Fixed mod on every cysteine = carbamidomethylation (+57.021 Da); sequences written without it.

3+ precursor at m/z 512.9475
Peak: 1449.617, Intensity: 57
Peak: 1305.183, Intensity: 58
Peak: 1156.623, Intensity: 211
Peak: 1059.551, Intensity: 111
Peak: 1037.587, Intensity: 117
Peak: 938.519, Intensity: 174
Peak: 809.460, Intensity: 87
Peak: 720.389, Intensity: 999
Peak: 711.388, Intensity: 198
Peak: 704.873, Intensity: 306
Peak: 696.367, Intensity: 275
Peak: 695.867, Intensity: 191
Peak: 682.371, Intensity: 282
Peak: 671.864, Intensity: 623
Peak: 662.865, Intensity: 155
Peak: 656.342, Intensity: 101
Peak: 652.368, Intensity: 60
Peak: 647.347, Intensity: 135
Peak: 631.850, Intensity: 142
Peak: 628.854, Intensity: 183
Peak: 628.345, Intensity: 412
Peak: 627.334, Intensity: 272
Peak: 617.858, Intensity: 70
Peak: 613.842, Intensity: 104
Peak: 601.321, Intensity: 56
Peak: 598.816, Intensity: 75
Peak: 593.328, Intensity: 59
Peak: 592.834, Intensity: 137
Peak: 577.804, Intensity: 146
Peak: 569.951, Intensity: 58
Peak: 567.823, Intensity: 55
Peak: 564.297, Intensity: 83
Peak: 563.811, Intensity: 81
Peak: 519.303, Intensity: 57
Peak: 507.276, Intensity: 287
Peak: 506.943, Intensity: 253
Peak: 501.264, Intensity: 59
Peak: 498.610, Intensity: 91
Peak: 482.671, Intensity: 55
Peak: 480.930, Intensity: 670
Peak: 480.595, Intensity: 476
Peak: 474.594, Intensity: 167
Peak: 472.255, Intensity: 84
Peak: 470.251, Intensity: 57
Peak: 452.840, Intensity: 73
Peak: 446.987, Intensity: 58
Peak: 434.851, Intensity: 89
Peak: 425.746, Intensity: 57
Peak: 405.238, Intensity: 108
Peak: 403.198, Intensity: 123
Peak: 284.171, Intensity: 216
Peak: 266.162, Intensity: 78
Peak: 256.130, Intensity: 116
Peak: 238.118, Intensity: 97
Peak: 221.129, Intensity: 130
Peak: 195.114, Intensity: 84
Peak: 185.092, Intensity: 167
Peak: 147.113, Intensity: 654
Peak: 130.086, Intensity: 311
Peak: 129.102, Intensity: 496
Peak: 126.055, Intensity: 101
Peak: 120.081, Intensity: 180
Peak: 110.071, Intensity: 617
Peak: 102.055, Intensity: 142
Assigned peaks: 102.055 -> immonium E | 110.071 -> immonium H | 120.081 -> immonium F | 129.102 -> y1-H2O | 130.086 -> y1-NH3 | 147.113 -> y1 | 185.092 -> int(PS) | 195.114 -> b2 | 238.118 -> int(PSA-H2O) | 256.130 -> int(PSA) | 266.162 -> y2-H2O | 284.171 -> y2 | 403.198 -> int(PSAF) | 405.238 -> y8++ | 480.595 -> y14+++ | 480.930 -> y14+++ isotope | 506.943 -> parent-H2O+++ | 507.276 -> parent-NH3+++ | 519.303 -> y10++ | 577.804 -> b12++ | 592.834 -> y11++ | 627.334 -> b13++ | 628.345 -> y12++ | 662.865 -> y13-H2O++ | 671.864 -> y13++ | 695.867 -> b14++ | 696.367 -> b14++ isotope | 711.388 -> y14-H2O++ | 720.389 -> y14++ | 809.460 -> y8 | 938.519 -> y9 | 1037.587 -> y10
Leading candidate: PPSAFVEGGRGVVHK
ID confidence: 99%
PTMs: none
Elemental formula: C69H109N21O19
Monoisotopic mass: 1535.8209 Da
Matched intensity: 73%
From protein: AP-1 complex subunit beta-1 (AP1B1, Q10567)
Location: 577-591
Precursor neutral mass: 1535.821 Da
Order not shown by the fragments: G8-V12

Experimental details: organism=Homo sapiens. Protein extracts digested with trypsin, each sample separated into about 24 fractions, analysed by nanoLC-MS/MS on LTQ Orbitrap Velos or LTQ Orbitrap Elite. Peptides were produced with trypsin as the protease. These are HCD spectra.